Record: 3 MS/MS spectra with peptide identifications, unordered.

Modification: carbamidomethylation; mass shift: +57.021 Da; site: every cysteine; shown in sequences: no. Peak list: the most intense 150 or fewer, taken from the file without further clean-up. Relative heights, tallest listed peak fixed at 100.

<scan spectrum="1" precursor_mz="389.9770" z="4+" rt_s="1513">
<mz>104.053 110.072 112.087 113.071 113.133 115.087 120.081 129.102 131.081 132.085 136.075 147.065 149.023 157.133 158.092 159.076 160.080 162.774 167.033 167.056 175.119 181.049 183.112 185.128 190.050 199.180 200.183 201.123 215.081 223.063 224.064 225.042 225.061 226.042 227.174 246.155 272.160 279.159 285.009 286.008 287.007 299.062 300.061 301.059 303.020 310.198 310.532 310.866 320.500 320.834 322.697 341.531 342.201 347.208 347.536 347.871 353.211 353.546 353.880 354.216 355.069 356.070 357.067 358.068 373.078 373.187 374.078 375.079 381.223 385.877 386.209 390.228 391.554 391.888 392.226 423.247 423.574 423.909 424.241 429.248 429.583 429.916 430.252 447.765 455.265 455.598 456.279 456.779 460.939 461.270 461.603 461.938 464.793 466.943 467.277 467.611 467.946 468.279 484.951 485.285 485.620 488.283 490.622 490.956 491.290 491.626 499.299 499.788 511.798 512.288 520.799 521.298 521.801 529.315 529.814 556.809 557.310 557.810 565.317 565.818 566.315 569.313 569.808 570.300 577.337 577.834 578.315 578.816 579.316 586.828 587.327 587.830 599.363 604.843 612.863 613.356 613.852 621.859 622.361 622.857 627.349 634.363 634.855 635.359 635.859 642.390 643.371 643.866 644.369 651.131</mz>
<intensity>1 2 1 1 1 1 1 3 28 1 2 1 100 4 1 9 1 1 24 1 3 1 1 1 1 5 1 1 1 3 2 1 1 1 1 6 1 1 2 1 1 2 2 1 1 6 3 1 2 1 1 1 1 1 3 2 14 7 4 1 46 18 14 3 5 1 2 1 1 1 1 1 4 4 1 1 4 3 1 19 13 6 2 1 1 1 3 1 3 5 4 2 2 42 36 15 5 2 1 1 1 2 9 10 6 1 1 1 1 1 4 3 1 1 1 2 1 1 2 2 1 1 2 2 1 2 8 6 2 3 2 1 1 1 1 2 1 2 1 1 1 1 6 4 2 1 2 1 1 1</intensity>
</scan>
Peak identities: 112.087 [Imm-R-NH3], 131.081 [a2], 132.085 [a2 M+1], 158.092 [y1-NH3], 159.076 [b2], 160.080 [b2 M+1], 175.119 [y1], 246.155 [y2], 272.160 [b3], 310.198 [y7³⁺], 310.532 [y7³⁺ M+1], 310.866 [y7³⁺ M+2], 322.697 [y5²⁺], 342.201 [int. LLD], 353.211 [y8³⁺], 353.546 [y8³⁺ M+1], 353.880 [y8³⁺ M+2], 354.216 [y8³⁺ M+3], 429.248 [y10³⁺], 429.583 [y10³⁺ M+1], 429.916 [y10³⁺ M+2], 430.252 [y10³⁺ M+3], 456.279 [y7-NH3²⁺], 456.779 [y7-NH3²⁺ M+1], 464.793 [y7²⁺], 466.943 [y11³⁺], 467.277 [y11³⁺ M+1], 467.611 [y11³⁺ M+2], 467.946 [y11³⁺ M+3], 488.283 [y4], 490.622 [y12³⁺], 490.956 [y12³⁺ M+1], 491.290 [y12³⁺ M+2], 491.626 [y12³⁺ M+3], 520.799 [y8-NH3²⁺], 521.298 [y8-NH3²⁺ M+1], 521.801 [y8-NH3²⁺ M+2], 529.315 [y8²⁺], 529.814 [y8²⁺ M+1], 578.315 [y9-NH3²⁺], 578.816 [y9-NH3²⁺ M+1], 579.316 [y9-NH3²⁺ M+2], 586.828 [y9²⁺], 587.327 [y9²⁺ M+1], 587.830 [y9²⁺ M+2], 634.363 [y10-H2O²⁺], 634.855 [y10-NH3²⁺], 635.359 [y10-NH3²⁺ M+1], 635.859 [y10-NH3²⁺ M+2], 643.371 [y10²⁺]
Sequence: SALLDEKRRLEAR [0.99]

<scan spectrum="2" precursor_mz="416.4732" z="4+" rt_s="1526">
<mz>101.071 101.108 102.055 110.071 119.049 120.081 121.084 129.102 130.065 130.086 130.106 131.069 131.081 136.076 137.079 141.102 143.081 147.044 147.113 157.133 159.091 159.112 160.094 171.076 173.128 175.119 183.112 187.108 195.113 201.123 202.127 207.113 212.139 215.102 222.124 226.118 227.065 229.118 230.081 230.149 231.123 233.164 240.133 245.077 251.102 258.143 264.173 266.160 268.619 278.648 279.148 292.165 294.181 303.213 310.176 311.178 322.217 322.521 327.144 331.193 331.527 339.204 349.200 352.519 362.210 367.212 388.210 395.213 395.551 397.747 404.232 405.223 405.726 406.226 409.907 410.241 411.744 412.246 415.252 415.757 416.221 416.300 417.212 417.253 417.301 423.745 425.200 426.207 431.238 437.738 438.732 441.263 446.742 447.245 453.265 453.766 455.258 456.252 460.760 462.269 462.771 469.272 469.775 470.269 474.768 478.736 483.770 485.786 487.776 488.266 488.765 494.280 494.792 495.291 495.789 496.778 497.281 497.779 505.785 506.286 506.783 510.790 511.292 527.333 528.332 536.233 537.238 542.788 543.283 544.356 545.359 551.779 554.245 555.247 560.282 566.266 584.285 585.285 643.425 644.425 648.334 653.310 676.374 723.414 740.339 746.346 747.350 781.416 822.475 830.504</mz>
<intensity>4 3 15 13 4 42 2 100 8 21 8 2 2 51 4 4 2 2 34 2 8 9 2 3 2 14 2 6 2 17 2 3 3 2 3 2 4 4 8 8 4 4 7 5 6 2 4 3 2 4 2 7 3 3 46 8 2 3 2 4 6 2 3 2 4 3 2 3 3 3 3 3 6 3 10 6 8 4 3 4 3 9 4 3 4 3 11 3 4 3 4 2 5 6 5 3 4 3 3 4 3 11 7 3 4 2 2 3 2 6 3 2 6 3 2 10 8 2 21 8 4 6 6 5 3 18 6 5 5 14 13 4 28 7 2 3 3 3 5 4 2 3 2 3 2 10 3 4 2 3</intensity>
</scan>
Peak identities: 101.108 [Imm-K], 102.055 [Imm-E], 110.071 [Imm-H], 129.102 [y1-H2O], 130.086 [y1-NH3], 130.106 [y1-H2O M+1], 136.076 [Imm-Y], 137.079 [Imm-Y M+1], 147.113 [y1], 212.139 [b2-H2O], 230.149 [b2], 268.619 [y4-H2O²⁺], 292.165 [y2-H2O], 310.176 [y2], 311.178 [y2 M+1], 349.200 [b3-H2O], 362.210 [b6²⁺], 367.212 [b3], 411.744 [b7²⁺], 412.246 [b7²⁺ M+1], 425.200 [y3], 426.207 [y3 M+1], 453.265 [b8-H2O²⁺], 453.766 [b8-H2O²⁺ M+1], 462.269 [b8²⁺], 462.771 [b8²⁺ M+1], 496.778 [b9-H2O²⁺], 497.281 [b9-H2O²⁺ M+1], 497.779 [b9-H2O²⁺ M+2], 505.785 [b9²⁺], 506.286 [b9²⁺ M+1], 506.783 [b9²⁺ M+2], 536.233 [y4-H2O], 537.238 [y4-H2O M+1], 554.245 [y4], 555.247 [y4 M+1], 653.310 [y5], 723.414 [b6], 740.339 [y6], 781.416 [y13²⁺], 822.475 [b7]
Sequence: TKHKLDVTSVEDYK [0.99]

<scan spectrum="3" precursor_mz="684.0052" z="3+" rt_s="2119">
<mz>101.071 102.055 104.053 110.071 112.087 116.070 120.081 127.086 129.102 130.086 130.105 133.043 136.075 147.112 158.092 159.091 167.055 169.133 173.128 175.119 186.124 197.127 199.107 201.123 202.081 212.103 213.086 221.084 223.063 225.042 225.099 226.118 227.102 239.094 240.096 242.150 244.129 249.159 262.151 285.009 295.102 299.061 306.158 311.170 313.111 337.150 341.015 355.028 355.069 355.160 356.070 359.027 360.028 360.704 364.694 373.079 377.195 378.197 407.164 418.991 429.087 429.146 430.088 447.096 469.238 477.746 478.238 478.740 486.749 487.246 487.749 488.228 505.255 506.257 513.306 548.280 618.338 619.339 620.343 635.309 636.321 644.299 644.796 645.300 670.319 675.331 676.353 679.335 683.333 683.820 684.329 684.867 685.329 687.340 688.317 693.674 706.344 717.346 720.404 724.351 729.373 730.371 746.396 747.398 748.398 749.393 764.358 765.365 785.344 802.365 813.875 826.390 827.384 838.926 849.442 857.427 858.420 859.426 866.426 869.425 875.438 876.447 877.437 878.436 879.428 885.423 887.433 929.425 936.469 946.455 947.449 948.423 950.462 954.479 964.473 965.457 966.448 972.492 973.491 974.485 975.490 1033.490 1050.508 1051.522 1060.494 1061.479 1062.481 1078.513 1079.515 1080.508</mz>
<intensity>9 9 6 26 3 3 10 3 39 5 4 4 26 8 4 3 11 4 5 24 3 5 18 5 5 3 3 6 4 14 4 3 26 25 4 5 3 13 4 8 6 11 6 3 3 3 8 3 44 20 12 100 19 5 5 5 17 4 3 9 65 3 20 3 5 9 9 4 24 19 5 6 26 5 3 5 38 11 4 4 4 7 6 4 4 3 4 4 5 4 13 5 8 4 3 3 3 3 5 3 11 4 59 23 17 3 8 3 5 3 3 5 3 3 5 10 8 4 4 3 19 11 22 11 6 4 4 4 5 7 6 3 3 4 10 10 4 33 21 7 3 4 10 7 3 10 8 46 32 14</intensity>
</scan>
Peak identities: 101.071 [Imm-Q], 102.055 [Imm-E], 104.053 [Imm-M], 112.087 [Imm-R-NH3], 136.075 [Imm-Y], 158.092 [y1-NH3], 173.128 [int. SL-CO], 175.119 [y1], 199.107 [int. PE-CO], 201.123 [int. SL], 202.081 [int. SN], 212.103 [int. NP], 227.102 [int. PE], 242.150 [int. QL], 249.159 [a2], 306.158 [y2], 337.150 [int. PEQ-H2O], 355.160 [int. PEQ], 377.195 [y3], 378.197 [y3 M+1], 477.746 [y8-H2O²⁺], 478.238 [y8-NH3²⁺], 478.740 [y8-NH3²⁺ M+1], 486.749 [y8²⁺], 487.246 [y4-H2O], 488.228 [y4-NH3], 505.255 [y4], 506.257 [y4 M+1], 548.280 [b4], 618.338 [y5], 619.339 [y5 M+1], 620.343 [y5 M+2], 635.309 [b5], 644.299 [b11-NH3²⁺], 644.796 [b11-NH3²⁺ M+1], 645.300 [b11-NH3²⁺ M+2], 729.373 [y6-NH3], 730.371 [y6-NH3 M+1], 746.396 [y6], 747.398 [y6 M+1], 748.398 [y6 M+2], 849.442 [a7], 857.427 [y7-H2O], 875.438 [y7], 876.447 [y7 M+1], 877.437 [b7], 878.436 [b7 M+1], 887.433 [y15²⁺], 946.455 [b8-H2O], 954.479 [y8-H2O], 964.473 [b8], 972.492 [y8], 973.491 [y8 M+1], 974.485 [y8 M+2], 975.490 [y8 M+3], 1060.494 [b9-H2O], 1061.479 [b9-NH3], 1062.481 [b9-NH3 M+1], 1078.513 [b9], 1079.515 [b9 M+1]
Sequence: LYDRSLESNPEQLQAMR [0.99]

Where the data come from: The specimen is from Homo sapiens. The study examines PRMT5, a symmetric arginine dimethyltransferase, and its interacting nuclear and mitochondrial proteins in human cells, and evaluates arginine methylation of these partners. Proteins were proteolysed with trypsin. Peptides were fragmented with HCD and the spectra were recorded on Orbitrap Exploris 240.